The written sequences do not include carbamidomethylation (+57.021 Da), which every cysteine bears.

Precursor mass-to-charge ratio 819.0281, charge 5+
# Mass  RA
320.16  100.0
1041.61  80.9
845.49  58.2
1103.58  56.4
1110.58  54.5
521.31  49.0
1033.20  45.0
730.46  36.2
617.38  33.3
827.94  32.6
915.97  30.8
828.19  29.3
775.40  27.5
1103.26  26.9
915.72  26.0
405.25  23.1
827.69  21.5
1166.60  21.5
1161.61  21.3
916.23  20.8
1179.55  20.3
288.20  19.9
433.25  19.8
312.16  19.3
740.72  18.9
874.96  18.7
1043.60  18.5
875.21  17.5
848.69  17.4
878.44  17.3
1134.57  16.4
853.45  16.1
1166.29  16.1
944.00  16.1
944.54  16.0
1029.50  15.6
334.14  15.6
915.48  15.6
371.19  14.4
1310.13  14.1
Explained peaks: 312.16 = PVD internal, 320.16 = b3, 405.25 = a4, 433.25 = b4, 521.31 = y9++, 617.38 = y5, 730.46 = y6, 740.72 = y20+++, 845.49 = y7, 944.54 = y8, 1033.20 = y27+++, 1041.61 = y9, 1103.26 = y29+++, 1110.58 = y20++, 1134.57 = b20++
Potential peptides:
#1 YGVIYSTPLPEKFFQTPEGLSHGIQMEPVDLTVNKR 0.90
Monoisotopic mass: 4090.0874 Da
Explained intensity: 52%
Bonds covered: 11 of 35
Taxon: Homo sapiens

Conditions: The biological material was derived from Homo sapiens. The sample: treatment: SP1 motif DNA; method: label-free; reduction/alkylation: TCEP and MMTS. Digest: trypsin. MS2 fragmentation method: HCD.